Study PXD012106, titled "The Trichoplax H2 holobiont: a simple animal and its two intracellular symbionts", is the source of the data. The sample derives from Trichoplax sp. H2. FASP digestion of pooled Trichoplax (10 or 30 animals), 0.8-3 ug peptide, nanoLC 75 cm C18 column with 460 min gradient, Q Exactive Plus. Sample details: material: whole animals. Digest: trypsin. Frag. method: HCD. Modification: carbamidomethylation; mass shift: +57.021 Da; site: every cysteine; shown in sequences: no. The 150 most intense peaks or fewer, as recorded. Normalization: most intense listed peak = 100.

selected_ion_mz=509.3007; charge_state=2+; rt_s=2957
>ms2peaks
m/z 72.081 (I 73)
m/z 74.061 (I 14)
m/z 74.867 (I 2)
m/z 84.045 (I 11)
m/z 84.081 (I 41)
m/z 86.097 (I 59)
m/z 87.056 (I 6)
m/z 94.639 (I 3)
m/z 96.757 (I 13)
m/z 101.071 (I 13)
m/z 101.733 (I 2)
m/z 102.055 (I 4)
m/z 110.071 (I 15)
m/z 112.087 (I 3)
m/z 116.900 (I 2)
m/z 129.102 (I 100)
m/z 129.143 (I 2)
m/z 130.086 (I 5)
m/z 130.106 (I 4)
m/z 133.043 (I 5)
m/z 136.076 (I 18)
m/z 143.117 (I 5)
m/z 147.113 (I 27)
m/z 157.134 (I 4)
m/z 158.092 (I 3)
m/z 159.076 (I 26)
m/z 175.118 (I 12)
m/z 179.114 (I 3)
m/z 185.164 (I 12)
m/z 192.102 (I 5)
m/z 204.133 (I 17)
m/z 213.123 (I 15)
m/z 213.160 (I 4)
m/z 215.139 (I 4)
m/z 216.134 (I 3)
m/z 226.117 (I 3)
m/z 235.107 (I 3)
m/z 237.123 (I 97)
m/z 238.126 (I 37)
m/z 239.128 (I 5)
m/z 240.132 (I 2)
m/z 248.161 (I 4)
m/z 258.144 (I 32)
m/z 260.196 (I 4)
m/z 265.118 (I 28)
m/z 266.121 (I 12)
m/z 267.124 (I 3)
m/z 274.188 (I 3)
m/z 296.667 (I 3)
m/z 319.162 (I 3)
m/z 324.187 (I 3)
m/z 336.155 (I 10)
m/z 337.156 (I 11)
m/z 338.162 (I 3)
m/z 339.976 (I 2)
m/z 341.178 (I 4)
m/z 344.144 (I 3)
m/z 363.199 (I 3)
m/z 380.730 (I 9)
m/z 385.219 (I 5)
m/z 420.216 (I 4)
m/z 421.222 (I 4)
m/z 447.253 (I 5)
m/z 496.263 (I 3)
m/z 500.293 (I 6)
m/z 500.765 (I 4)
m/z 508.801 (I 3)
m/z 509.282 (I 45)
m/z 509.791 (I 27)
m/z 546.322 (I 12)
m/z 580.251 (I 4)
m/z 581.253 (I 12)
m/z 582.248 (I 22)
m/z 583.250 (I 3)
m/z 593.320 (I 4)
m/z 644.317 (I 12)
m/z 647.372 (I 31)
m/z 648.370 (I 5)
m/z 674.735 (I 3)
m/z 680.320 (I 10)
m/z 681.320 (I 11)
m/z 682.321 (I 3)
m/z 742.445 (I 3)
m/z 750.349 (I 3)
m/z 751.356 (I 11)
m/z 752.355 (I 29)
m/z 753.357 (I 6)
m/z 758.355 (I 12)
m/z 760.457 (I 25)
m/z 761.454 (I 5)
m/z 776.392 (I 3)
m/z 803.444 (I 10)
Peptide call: TGVITVKDGK, very strong, 99%
PTMs: none
Calculated mass: 1016.5866 Da
Precursor mass error: +0.2 ppm
Intensity explained: 43%
Neutral mass: 1016.587 Da
Residues whose order the peaks leave open: T1-G2
Fragment matches:
m/z 129.102: y1-H2O
m/z 72.081: V immonium
m/z 86.097: L/I immonium
m/z 84.081: K-NH3 immonium
m/z 258.144: b3
m/z 647.372: y6
m/z 147.113: y1
m/z 159.076: b2
m/z 760.457: y7
m/z 204.133: y2
m/z 74.061: a1
m/z 546.322: y5
m/z 380.730: y7 2+
m/z 500.293: prec-H2O 2+
m/z 130.086: y1-NH3
m/z 761.454: y7 isotope
m/z 648.370: y6 isotope
m/z 447.253: y4
m/z 130.106: y1-H2O isotope
m/z 742.445: y7-H2O
m/z 324.187: y6 2+
m/z 319.162: y3